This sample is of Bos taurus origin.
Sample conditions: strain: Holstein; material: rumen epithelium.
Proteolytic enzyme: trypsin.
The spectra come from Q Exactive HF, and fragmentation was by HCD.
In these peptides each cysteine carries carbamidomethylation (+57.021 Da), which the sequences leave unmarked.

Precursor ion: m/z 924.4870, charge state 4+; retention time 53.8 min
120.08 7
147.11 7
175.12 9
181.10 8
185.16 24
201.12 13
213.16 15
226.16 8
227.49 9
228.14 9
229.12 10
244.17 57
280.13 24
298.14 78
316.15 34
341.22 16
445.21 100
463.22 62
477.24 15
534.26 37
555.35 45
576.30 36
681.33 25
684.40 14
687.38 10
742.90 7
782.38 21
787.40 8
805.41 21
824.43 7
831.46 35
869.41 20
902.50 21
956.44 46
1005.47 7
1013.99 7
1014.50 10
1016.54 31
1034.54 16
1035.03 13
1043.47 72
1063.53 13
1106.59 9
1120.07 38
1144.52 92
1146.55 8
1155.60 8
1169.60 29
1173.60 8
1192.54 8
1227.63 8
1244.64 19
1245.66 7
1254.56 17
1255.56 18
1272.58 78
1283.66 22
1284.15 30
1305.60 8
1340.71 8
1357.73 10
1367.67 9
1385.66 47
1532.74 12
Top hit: LVQFQAPHLAGPHLGLESGN[Deamidated]GGGVIDLNAFEPTLPK
Certainty: tentative, 60%
Could also be: something else - tentative, 40%
Matched peaks:
120.08 7 imm F
147.11 7 y1
175.12 9 ?
181.10 8 ?
185.16 24 a2
201.12 13 ?
213.16 15 b2
226.16 8 y2-H2O
227.49 9 ?
228.14 9 ?
229.12 10 ?
244.17 57 y2
280.13 24 ?
298.14 78 ?
316.15 34 ?
341.22 16 b3
445.21 100 AFEP internal
463.22 62 ?
477.24 15 ?
534.26 37 ?
555.35 45 y5
576.30 36 ?
681.33 25 ?
684.40 14 y6
687.38 10 b6
742.90 7 ?
782.38 21 ?
787.40 8 ?
805.41 21 ?
824.43 7 ?
831.46 35 y7
869.41 20 ?
902.50 21 y8
956.44 46 ?
1005.47 7 ?
1013.99 7 ?
1014.50 10 ?
1016.54 31 y9
1034.54 16 b20++
1035.03 13 ?
1043.47 72 ?
1063.53 13 ?
1106.59 9 ?
1120.07 38 b23++
1144.52 92 ?
1146.55 8 ?
1155.60 8 ?
1169.60 29 b24++
1173.60 8 ?
1192.54 8 ?
1227.63 8 y11-NH3
1244.64 19 y11
1245.66 7 ?
1254.56 17 ?
1255.56 18 ?
1272.58 78 ?
1283.66 22 b26++
1284.15 30 ?
1305.60 8 ?
1340.71 8 y12-NH3
1357.73 10 y12
1367.67 9 ?
1385.66 47 ?
1532.74 12 ?